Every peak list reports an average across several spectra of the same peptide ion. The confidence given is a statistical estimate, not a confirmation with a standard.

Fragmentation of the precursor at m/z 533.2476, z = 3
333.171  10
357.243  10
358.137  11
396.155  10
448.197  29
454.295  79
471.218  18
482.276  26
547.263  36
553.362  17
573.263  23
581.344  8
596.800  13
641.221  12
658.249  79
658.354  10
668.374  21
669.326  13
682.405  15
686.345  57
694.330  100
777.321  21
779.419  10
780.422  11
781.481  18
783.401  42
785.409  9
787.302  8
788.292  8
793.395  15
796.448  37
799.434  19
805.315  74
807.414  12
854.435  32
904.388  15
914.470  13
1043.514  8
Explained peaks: y3 333.171, y4 448.197, y5 547.263, y6 694.330, y7 793.395, b4 396.155, b6 658.249, b7 805.315, b8 904.388, b6-NH3 641.221, b7-H2O 787.302, b7-NH3 788.292, a7 777.321
Candidate peptides:
1. NHGSFDFVFVDADK: 99%
Formula: C73H100N18O23
Calculated mass: 1596.7209 Da
Explained intensity: 44%
Cleavages seen: 7 of 13
Protein match: Caffeoyl-CoA O-methyltransferase 1 (CCOAOMT1, Q9XGD6)
Location: 164-177
Species: Zea mays
Order not shown by the fragments: N1-S4, F5-D6, A12-K14

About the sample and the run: The sample was obtained from Zea mays. Method used for fragmentation: CID.